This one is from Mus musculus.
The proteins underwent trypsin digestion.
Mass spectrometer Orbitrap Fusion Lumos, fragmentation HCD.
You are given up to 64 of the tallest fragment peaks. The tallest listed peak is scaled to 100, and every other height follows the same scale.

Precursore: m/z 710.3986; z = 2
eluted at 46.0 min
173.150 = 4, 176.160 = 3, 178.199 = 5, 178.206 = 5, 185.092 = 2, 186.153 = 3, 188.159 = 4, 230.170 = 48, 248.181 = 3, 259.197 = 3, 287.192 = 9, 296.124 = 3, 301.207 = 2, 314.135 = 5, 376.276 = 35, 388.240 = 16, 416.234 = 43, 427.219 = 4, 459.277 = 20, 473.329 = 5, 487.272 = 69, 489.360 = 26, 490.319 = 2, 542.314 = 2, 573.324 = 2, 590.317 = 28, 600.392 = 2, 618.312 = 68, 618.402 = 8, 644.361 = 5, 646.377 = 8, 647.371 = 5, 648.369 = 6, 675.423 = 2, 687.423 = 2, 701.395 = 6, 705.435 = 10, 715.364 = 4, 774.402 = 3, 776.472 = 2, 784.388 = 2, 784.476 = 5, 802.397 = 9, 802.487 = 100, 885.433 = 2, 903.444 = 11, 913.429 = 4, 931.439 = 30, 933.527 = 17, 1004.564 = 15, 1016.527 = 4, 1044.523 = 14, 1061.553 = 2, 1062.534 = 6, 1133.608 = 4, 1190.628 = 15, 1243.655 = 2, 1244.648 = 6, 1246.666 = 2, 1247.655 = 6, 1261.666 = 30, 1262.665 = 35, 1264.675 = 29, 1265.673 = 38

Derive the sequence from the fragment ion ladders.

The precursor at m/z 710.3986 with charge 2+ has a neutral mass of 1418.783 Da.

The y ions, taken from the C-terminus, build up from water plus a proton (19.018):
y1 376.276: +357.258 = K(+229.16)
y2 489.360: +113.084 = L/I
y3 618.402: +129.042 = E
y4 705.435: +87.033 = S
y5 802.487: +97.052 = P
y6 933.527: +131.040 = M
y7 1004.564: +71.037 = A
y8 1133.608: +129.044 = E
The gap from the last y ion to the whole peptide (MH+) is 286.18, which corresponds to G with the terminal +229.16

b ions read from the N-terminal end; the starting point is a proton (1.007):
b1 287.192: +286.185 = G with the terminal +229.16
b2 416.234: +129.042 = E
b3 487.272: +71.038 = A
b4 618.312: +131.040 = M
b5 715.364: +97.052 = P
b6 802.397: +87.033 = S
b7 931.439: +129.042 = E
b8 1044.523: +113.084 = L/I
MH+ minus water minus the last b ion: 357.26 = K(+229.16)

Matched to (+229.16)-GEAMPSELK(+229.16), 1418.784 Da calc. The masses do not tell L from I, so that choice is not read from the ladders.

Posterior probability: 0.99
Matched peaks:
376.276	y1
489.360	y2
618.402	y3
705.435	y4
802.487	y5
933.527	y6
1004.564	y7
1133.608	y8
287.192	b1
416.234	b2
487.272	b3
618.312	b4
715.364	b5
802.397	b6
931.439	b7
1044.523	b8
600.392	y3-H2O
687.423	y4-H2O
784.476	y5-H2O
784.388	b6-H2O
913.429	b7-H2O
259.197	a1
388.240	a2
459.277	a3
590.317	a4
774.402	a6
903.444	a7
1016.527	a8
701.395	p-H2O^2
185.092	PS internal
296.124	PSE-H2O internal
314.135	PSE internal
427.219	PSEL internal
230.170	cleaved tag